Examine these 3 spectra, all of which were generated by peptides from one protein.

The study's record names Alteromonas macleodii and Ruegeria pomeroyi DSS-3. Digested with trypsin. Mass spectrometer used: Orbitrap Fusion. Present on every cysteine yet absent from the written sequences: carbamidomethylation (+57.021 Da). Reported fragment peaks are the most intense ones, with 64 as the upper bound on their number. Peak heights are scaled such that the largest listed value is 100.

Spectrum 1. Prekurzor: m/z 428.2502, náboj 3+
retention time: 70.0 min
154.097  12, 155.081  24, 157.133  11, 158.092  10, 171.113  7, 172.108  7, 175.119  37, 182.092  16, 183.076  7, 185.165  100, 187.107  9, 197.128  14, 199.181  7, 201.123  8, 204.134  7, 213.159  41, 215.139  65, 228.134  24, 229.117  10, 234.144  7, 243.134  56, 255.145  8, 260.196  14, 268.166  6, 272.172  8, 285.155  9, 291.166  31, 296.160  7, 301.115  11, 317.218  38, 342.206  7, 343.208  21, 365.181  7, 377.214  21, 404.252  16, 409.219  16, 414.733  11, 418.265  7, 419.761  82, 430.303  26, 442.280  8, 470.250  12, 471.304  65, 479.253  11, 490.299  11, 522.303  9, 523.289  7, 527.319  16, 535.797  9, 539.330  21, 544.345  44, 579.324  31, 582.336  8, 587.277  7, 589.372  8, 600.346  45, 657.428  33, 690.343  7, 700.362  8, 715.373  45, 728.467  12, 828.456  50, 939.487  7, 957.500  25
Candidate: IVLELDEPARK
Probability: 99%
Ion assignments:
154.097  12 <none>, 155.081  24 <none>, 157.133  11 <none>, 158.092  10 <none>, 171.113  7 <none>, 172.108  7 <none>, 175.119  37 <none>, 182.092  16 <none>, 183.076  7 <none>, 185.165  100 <a2>, 187.107  9 <none>, 197.128  14 <none>, 199.181  7 <none>, 201.123  8 <none>, 204.134  7 <none>, 213.159  41 <b2>, 215.139  65 <none>, 228.134  24 <none>, 229.117  10 <none>, 234.144  7 <none>, 243.134  56 <none>, 255.145  8 <none>, 260.196  14 <none>, 268.166  6 <none>, 272.172  8 <none>, 285.155  9 <none>, 291.166  31 <none>, 296.160  7 <none>, 301.115  11 <none>, 317.218  38 <none>, 342.206  7 <none>, 343.208  21 <none>, 365.181  7 <none>, 377.214  21 <none>, 404.252  16 <none>, 409.219  16 <none>, 414.733  11 <y7(2+)>, 418.265  7 <none>, 419.761  82 <none>, 430.303  26 <none>, 442.280  8 <none>, 470.250  12 <y8-H2O(2+)>, 471.304  65 <y4>, 479.253  11 <y8(2+)>, 490.299  11 <none>, 522.303  9 <none>, 523.289  7 <none>, 527.319  16 <none>, 535.797  9 <y9(2+)>, 539.330  21 <none>, 544.345  44 <none>, 579.324  31 <none>, 582.336  8 <y5-H2O>, 587.277  7 <none>, 589.372  8 <none>, 600.346  45 <y5>, 657.428  33 <none>, 690.343  7 <none>, 700.362  8 <none>, 715.373  45 <y6>, 728.467  12 <none>, 828.456  50 <y7>, 939.487  7 <y8-H2O>, 957.500  25 <y8>

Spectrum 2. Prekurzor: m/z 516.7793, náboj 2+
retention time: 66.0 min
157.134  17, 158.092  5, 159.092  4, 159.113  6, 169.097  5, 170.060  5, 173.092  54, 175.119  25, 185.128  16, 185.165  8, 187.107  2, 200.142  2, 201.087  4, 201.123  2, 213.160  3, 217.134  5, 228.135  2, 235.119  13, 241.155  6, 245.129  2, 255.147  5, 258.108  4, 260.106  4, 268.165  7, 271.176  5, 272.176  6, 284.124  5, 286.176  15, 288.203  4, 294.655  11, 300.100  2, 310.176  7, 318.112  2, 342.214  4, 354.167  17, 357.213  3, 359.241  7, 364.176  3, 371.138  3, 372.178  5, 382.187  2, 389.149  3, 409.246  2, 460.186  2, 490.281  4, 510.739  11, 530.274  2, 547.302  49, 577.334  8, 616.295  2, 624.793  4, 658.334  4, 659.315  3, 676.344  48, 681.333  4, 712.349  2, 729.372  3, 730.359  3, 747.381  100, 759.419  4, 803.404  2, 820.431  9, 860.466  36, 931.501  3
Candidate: TAIAEGMALR
Probability: 99%
Ion assignments:
157.134  17 <internal AI-CO>, 158.092  5 <y1-NH3>, 159.092  4 <none>, 159.113  6 <none>, 169.097  5 <none>, 170.060  5 <none>, 173.092  54 <b2>, 175.119  25 <y1>, 185.128  16 <internal AI>, 185.165  8 <none>, 187.107  2 <none>, 200.142  2 <none>, 201.087  4 <internal AE>, 201.123  2 <none>, 213.160  3 <none>, 217.134  5 <none>, 228.135  2 <none>, 235.119  13 <none>, 241.155  6 <none>, 245.129  2 <none>, 255.147  5 <none>, 258.108  4 <internal AEG>, 260.106  4 <internal GMA>, 268.165  7 <b3-H2O>, 271.176  5 <y2-NH3>, 272.176  6 <none>, 284.124  5 <none>, 286.176  15 <b3>, 288.203  4 <y2>, 294.655  11 <none>, 300.100  2 <internal EGM-H2O>, 310.176  7 <none>, 318.112  2 <internal EGM>, 342.214  4 <y3-NH3>, 354.167  17 <none>, 357.213  3 <b4>, 359.241  7 <y3>, 364.176  3 <none>, 371.138  3 <none>, 372.178  5 <none>, 382.187  2 <none>, 389.149  3 <internal AEGM>, 409.246  2 <none>, 460.186  2 <none>, 490.281  4 <y4>, 510.739  11 <none>, 530.274  2 <y5-NH3>, 547.302  49 <y5>, 577.334  8 <none>, 616.295  2 <none>, 624.793  4 <none>, 658.334  4 <y6-H2O>, 659.315  3 <y6-NH3>, 676.344  48 <y6>, 681.333  4 <none>, 712.349  2 <none>, 729.372  3 <y7-H2O>, 730.359  3 <y7-NH3>, 747.381  100 <y7>, 759.419  4 <none>, 803.404  2 <none>, 820.431  9 <none>, 860.466  36 <y8>, 931.501  3 <y9>
Likely co-fragmented peptide: HPHPFLQDPAVYK, charge 3, m/z 516.94; its peaks: b2 = 235.119; y2 = 310.176; b3 = 372.178; y3 = 409.246; y5 = 577.334; b5 = 616.295

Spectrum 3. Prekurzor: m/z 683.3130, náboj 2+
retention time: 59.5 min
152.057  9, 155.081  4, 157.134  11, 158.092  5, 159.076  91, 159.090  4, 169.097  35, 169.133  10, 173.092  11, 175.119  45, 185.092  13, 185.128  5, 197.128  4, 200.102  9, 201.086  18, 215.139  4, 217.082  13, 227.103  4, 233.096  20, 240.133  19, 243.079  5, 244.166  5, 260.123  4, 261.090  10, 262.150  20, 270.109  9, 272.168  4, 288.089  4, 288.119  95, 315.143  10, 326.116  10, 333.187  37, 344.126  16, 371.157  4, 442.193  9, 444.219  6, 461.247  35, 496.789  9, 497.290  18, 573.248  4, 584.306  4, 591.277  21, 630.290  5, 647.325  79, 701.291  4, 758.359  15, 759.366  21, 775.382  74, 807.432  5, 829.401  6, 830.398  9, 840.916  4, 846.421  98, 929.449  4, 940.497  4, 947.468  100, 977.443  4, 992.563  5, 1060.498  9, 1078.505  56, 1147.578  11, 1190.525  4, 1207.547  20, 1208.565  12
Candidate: SAEMTAQWQASR
Probability: 99%
Ion assignments:
152.057  9 <none>, 155.081  4 <internal TA-H2O>, 157.134  11 <none>, 158.092  5 <y1-NH3>, 159.076  91 <b2>, 159.090  4 <immonium W>, 169.097  35 <none>, 169.133  10 <none>, 173.092  11 <internal TA>, 175.119  45 <y1>, 185.092  13 <none>, 185.128  5 <none>, 197.128  4 <none>, 200.102  9 <internal AQ>, 201.086  18 <internal AE>, 215.139  4 <none>, 217.082  13 <none>, 227.103  4 <none>, 233.096  20 <internal MT>, 240.133  19 <none>, 243.079  5 <internal EM-H2O>, 244.166  5 <none>, 260.123  4 <a3>, 261.090  10 <internal EM>, 262.150  20 <y2>, 270.109  9 <b3-H2O>, 272.168  4 <none>, 288.089  4 <none>, 288.119  95 <b3>, 315.143  10 <internal QW>, 326.116  10 <none>, 333.187  37 <y3>, 344.126  16 <none>, 371.157  4 <none>, 442.193  9 <none>, 444.219  6 <y4-NH3>, 461.247  35 <y4>, 496.789  9 <none>, 497.290  18 <none>, 573.248  4 <none>, 584.306  4 <none>, 591.277  21 <none>, 630.290  5 <none>, 647.325  79 <y5>, 701.291  4 <b7-H2O>, 758.359  15 <y6-NH3>, 759.366  21 <none>, 775.382  74 <y6>, 807.432  5 <none>, 829.401  6 <y7-NH3>, 830.398  9 <none>, 840.916  4 <none>, 846.421  98 <y7>, 929.449  4 <y8-H2O>, 940.497  4 <none>, 947.468  100 <y8>, 977.443  4 <none>, 992.563  5 <none>, 1060.498  9 <y9-H2O>, 1078.505  56 <y9>, 1147.578  11 <none>, 1190.525  4 <y10-NH3>, 1207.547  20 <y10>, 1208.565  12 <none>

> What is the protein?
Chaperone protein ClpB (clpB, Q5LND5, Ruegeria pomeroyi).

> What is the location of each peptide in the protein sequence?
TAIAEGMALR (213-222), SAEMTAQWQASR (455-466), IVLELDEPARK (790-800).

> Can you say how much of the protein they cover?
Coverage = 33/872 residues = 4%.